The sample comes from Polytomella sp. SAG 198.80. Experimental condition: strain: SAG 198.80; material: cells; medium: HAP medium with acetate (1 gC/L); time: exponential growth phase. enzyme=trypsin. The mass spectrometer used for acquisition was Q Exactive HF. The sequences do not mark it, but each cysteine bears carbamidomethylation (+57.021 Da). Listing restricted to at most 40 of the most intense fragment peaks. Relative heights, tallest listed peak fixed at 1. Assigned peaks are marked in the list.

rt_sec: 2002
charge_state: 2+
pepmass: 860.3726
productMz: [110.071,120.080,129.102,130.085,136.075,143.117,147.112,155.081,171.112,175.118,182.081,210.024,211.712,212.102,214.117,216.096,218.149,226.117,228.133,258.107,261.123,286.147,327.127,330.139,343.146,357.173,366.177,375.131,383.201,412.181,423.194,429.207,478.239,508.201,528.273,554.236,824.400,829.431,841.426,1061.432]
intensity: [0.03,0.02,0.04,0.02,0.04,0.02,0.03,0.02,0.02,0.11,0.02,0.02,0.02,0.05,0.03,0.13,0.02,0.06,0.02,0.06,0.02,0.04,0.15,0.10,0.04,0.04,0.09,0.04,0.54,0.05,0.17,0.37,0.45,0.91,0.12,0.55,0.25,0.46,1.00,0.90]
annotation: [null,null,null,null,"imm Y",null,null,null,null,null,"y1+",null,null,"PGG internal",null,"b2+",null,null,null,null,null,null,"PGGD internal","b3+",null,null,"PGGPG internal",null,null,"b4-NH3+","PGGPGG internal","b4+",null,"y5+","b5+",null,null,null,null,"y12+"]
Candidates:
1) NTNVVMPGGPGGMPGGDY: 0.90
Modified residues: none
Precursor mass error: -5.0 ppm
Share of listed intensity explained: 44%
Backbone bonds with an ion: 7 of 17
Source protein: Uncharacterized protein (PPAR00522_LOCUS17685, A0A7S0VJG3)
Position in protein: 568-585
Order not shown by the fragments: N1-T2, P7-M13, P14-D17